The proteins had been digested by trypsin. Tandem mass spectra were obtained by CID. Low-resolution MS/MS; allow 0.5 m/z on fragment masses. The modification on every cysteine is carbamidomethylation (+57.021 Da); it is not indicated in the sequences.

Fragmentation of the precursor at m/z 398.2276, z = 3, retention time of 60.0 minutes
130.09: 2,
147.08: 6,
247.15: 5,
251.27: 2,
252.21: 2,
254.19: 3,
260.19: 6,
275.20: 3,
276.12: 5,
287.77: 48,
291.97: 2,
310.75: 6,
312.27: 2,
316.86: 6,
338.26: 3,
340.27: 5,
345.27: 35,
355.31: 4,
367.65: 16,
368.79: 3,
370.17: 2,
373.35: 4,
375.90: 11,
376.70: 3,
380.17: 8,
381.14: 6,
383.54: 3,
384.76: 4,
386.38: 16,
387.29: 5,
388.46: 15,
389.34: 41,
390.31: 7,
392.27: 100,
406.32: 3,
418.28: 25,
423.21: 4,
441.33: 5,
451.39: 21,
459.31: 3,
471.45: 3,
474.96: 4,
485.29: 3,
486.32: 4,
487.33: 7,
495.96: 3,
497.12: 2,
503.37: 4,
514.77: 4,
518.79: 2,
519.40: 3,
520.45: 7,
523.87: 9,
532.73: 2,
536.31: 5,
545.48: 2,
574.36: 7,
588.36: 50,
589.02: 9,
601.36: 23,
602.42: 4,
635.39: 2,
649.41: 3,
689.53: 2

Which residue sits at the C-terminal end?
Lysine [K].

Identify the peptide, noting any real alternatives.
QYLVDALRSK, probability 0.99

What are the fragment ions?
147.08 = y1, 287.77 = y5^2, 345.27 = y6^2, 392.27 = p-H2O^3, 451.39 = y8^2, 503.37 = y4, 523.87 = b9^2 or y9-H2O^2, 574.36 = y5, 601.36 = b5-H2O, 602.42 = b5-H2O iso1, 689.53 = y6

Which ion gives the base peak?
The peak at m/z 392.27 comes from p-H2O^3, that is, the whole peptide after loss of water.

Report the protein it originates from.
Homoserine dehydrogenase (hom, P19582), residues 88 to 97.